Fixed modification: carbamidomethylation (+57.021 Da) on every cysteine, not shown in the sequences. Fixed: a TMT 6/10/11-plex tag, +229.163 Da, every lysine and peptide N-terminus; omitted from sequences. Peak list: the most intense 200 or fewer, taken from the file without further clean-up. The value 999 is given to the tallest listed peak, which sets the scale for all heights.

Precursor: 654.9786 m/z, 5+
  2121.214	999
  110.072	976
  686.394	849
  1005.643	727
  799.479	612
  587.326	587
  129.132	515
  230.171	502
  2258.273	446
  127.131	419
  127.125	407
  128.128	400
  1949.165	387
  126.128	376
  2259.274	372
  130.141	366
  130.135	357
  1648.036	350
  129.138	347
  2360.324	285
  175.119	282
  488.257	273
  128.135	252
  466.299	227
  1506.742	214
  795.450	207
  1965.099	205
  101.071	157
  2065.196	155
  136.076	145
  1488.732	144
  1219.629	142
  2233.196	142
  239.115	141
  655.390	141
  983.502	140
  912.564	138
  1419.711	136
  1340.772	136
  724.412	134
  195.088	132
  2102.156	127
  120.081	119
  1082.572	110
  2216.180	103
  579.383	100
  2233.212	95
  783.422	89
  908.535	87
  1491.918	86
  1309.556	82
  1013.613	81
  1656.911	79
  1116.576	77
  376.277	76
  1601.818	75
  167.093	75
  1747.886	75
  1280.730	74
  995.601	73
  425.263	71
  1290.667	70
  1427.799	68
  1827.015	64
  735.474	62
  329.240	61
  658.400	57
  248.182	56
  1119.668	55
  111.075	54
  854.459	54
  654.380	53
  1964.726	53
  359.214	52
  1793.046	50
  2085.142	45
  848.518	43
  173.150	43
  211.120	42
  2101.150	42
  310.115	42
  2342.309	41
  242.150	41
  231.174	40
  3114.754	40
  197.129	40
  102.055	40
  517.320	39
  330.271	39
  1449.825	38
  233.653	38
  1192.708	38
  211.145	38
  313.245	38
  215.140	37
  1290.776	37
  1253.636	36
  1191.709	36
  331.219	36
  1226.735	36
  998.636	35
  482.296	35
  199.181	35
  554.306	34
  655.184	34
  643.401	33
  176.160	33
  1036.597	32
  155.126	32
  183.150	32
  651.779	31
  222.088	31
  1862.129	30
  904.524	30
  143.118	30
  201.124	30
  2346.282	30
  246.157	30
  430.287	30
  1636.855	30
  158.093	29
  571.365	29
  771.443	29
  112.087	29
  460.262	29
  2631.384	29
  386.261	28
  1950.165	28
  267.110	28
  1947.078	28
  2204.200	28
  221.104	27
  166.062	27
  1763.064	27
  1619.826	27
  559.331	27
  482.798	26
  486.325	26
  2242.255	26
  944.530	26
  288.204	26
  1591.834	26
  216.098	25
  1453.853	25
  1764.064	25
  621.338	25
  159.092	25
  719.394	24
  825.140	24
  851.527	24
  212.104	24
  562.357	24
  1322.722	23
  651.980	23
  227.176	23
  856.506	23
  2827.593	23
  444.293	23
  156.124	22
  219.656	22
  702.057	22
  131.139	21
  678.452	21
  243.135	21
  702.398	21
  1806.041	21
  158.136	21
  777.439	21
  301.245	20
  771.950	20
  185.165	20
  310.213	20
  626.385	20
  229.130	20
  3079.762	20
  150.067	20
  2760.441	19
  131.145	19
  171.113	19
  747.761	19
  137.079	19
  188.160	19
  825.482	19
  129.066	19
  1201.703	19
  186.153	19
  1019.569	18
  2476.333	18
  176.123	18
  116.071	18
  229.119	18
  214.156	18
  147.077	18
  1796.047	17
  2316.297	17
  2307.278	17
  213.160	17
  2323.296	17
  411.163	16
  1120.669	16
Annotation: y1 (175.12), y2 (246.16), y4 (444.29), y7 (1005.64), y9 (1191.71), y10 (1290.78), y11 (1648.04), y12 (1763.06), y13 (1862.13), y14 (1949.17), y16 (2121.21), y17 (2258.27), b1 (359.21), b2 (488.26), b3 (587.33), b4 (686.39), b5 (799.48), b6 (912.56), b7 (1013.61), b10 (1322.72), b20 (2827.59), y1-NH3 (158.09), y2-NH3 (229.13), y6-NH3++ (466.30), y18-NH3 (2342.31), b7-H2O (995.60), b23-NH3 (3079.76), a1 (331.22), a2 (460.26), a3 (559.33), a4 (658.40), internal-VA-CO (143.12), internal-HG-CO (167.09), internal-VA (171.11), internal-VL-CO (185.17), internal-HG (195.09), internal-LT-H2O (197.13), internal-LL-CO (199.18), internal-EV-CO (201.12), internal-TH-CO (211.12), internal-VL (213.16), internal-LT (215.14), internal-TH-H2O (221.10), internal-LL (227.18), internal-EV (229.12), internal-TH (239.12), internal-HGD (310.12), internal-THGD (411.16), internal-GFK (562.36), internal-DKVA (643.40), immonium E (102.06), immonium H (110.07), immonium R-NH3 (112.09), immonium F (120.08), whole tag (230.17), tag reporter (126.13), tag reporter (127.13), tag reporter (127.13), tag reporter (128.13), tag reporter (128.14), tag reporter (129.13), tag reporter (129.14), tag reporter (130.14), tag reporter (130.14), tag reporter (131.14), tag reporter (131.15), immonium H 13C (111.08), y1 13C (176.12), whole tag 13C (231.17), y9 13C (1192.71), y12 13C (1764.06), y14 13C (1950.17), y17 13C (2259.27)
Proposed sequence: EEVVLLTHGDSVDKVADGFKVVAR
Est. probability: 0.99
Mods: only the fixed ones; Formula: C138[13C]12H247N34[15N]3O43; Mass error: -0.8 ppm; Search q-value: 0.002; Order not fixed by the main ion series: G9-D10, A16-D17, G18-K20

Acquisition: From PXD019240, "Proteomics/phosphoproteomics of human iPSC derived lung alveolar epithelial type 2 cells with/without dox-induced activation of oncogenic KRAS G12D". Source species: Homo sapiens. Cleavage enzyme: trypsin. The mass spectrometer used for acquisition was Q Exactive HF-X. These are deconvoluted peaks, so an ion of higher charge, the precursor included, can appear at its 1+ m/z.